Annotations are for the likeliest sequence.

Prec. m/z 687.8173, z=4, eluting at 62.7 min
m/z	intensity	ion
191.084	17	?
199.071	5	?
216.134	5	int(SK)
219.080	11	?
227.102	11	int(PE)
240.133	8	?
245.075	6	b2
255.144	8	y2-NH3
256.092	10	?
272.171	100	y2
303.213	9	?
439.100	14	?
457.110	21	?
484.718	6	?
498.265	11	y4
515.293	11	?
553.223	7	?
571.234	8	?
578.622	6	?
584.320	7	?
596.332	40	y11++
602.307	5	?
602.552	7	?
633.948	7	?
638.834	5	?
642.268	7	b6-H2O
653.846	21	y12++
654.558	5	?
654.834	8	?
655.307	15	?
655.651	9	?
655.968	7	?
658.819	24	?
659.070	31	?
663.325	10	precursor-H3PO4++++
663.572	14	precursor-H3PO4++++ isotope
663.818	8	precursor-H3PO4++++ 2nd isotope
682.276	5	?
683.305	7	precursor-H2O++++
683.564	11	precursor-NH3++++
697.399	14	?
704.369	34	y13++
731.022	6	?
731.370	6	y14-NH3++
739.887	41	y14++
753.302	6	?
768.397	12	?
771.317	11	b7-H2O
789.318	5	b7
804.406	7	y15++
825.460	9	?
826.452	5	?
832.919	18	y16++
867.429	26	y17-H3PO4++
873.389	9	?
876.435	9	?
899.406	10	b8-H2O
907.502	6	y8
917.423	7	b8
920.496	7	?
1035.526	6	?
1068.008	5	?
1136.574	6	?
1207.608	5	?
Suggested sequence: EDSKEAEKS[Phospho]GEATDGARPQALPEPR
Assignment confidence: 90%
Other candidates: EDS[Phospho]KEAEKSGEATDGARPQALPEPR - 10%
Modified residues: phosphorylation on S9; Elemental formula: C109H179N34O47P; Theoretical neutral mass: 2747.2399 Da; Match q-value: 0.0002; Order not shown by the fragments: E1-D2, S3-E7, G15-R17, P18-L21, P22-E23, P24-R25

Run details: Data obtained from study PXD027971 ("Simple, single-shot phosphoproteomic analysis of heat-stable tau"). The study covers Macaca mulatta and Rattus norvegicus. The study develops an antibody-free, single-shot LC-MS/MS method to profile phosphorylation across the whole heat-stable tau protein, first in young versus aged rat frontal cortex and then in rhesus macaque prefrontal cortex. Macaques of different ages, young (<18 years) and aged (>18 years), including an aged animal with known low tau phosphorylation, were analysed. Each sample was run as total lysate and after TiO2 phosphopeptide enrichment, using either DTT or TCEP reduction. Proteolysis was carried out with trypsin. Mass spectrometer used: Q Exactive.